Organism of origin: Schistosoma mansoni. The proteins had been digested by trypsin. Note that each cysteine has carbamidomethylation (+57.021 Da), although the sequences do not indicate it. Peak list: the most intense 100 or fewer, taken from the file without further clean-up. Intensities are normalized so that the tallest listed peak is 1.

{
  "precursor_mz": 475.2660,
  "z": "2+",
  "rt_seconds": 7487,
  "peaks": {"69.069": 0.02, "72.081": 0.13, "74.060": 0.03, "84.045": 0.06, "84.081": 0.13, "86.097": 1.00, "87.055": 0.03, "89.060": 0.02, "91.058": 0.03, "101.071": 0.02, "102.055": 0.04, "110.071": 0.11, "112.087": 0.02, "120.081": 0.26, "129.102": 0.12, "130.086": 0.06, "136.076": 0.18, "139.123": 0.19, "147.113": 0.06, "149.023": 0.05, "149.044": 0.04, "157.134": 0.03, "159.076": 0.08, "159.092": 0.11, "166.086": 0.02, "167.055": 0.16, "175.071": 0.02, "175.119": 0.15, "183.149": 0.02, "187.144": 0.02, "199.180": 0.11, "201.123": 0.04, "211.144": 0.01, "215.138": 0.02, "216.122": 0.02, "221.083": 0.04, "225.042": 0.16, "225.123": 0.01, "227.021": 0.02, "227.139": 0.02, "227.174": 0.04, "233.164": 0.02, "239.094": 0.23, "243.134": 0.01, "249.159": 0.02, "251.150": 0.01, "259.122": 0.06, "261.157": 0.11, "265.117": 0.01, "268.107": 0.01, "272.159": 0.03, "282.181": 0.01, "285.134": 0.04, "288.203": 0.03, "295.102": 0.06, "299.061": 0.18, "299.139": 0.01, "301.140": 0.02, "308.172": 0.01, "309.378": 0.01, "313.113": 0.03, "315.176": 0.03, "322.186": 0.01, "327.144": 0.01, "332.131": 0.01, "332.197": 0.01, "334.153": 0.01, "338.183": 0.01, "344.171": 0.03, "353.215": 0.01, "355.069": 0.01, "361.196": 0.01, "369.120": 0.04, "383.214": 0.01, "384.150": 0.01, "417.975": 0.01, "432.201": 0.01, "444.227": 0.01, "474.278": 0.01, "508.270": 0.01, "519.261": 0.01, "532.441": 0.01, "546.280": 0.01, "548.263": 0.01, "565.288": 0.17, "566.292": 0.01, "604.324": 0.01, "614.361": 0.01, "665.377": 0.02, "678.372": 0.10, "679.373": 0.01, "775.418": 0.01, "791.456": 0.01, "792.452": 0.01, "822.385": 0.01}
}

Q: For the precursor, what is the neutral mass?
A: Applying (m/z − 1.00728) × 2 yields 948.517 Da.

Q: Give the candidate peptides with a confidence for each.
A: SALLGFWR [98%]

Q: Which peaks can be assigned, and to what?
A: {"86.097": "imm(L/I)", "120.081": "imm(F)", "565.288": "y4", "175.119": "y1", "159.092": "imm(W)", "678.372": "y5", "159.076": "b2", "272.159": "b3", "344.171": "y2-NH3", "112.087": "imm(R-NH3)", "791.456": "y6", "508.270": "y3", "361.196": "y2", "792.452": "y6 13C", "775.418": "b7", "548.263": "y4-NH3", "679.373": "y5 13C", "566.292": "y4 13C"}

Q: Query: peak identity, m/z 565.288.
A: The ion observed at m/z 565.288 is y4. It represents the last 4 residues (GFWR), charge 1+.